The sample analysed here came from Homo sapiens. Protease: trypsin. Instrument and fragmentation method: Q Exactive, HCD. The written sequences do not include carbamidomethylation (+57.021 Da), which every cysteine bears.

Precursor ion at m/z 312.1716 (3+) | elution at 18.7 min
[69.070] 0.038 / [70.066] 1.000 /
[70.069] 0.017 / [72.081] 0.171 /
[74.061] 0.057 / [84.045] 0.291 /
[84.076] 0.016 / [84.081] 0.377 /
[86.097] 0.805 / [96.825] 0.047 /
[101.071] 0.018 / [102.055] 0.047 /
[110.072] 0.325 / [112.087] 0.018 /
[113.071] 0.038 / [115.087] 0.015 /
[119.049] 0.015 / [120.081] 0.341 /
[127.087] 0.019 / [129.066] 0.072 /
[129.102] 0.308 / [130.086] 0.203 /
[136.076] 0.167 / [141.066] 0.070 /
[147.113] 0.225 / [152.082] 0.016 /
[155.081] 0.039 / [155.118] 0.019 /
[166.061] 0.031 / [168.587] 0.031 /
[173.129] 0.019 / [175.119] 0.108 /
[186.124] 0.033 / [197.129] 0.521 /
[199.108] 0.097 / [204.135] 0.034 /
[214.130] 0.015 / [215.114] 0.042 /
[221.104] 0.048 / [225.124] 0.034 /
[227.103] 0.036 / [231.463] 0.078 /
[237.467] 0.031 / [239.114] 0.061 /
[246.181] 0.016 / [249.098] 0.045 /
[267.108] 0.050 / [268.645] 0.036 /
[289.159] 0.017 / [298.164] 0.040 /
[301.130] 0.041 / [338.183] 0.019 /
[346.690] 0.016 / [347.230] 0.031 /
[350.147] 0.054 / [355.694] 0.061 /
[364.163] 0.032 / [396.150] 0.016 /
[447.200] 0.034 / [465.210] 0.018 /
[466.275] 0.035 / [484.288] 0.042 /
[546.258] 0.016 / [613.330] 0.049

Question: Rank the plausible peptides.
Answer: EIPEYRK
Confidence: fairly confident, 85%

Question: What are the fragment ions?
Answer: 70.066 = imm P | 74.061 = y1 2+ | 84.045 = imm E-H2O | 84.081 = imm K-NH3 | 86.097 = imm L/I | 102.055 = a1 | 112.087 = imm R-NH3 | 129.102 = y1-H2O | 130.086 = y1-NH3 | 136.076 = imm Y | 147.113 = y1 | 225.124 = b2-H2O | 231.463 = y5 3+ | 289.159 = y4-H2O 2+ | 298.164 = y4 2+ | 346.690 = y5 2+ | 466.275 = y3